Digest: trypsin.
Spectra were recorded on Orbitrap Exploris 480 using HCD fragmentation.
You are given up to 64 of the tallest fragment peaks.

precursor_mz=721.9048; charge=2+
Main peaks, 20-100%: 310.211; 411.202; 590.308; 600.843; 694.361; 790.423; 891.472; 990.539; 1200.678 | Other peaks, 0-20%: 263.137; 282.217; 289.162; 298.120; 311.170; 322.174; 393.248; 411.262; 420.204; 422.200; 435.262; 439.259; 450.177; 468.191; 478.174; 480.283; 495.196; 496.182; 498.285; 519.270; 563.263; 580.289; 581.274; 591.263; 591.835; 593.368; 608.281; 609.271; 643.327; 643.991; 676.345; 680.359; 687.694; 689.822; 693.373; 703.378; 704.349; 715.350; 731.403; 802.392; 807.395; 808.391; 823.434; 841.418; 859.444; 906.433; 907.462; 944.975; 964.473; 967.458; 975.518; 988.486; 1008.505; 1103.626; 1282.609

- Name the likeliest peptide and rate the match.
  EIPLVTSIAVMNR
Est. probability: 99%

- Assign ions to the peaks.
  289.162 (y2); 310.211 (internal PLV); 322.174 (b3-H2O); 411.262 (internal PLVT); 420.204 (y3); 435.262 (b4-H2O); 519.270 (y4); 590.308 (y5); 591.835 (y11-H2O 2+); 600.843 (y11 2+); 790.423 (y7); 891.472 (y8); 990.539 (y9); 1103.626 (y10); 1200.678 (y11)

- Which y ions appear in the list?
  y2, y3, y4, y5, y7, y8, y9, y10 and y11.

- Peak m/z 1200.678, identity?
  At m/z 1200.678: y11, corresponding to the last 11 residues (PLVTSIAVMNR), charge 1+.

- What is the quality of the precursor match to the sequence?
  With a calculated m/z of 721.9054, the error comes to -0.9 ppm.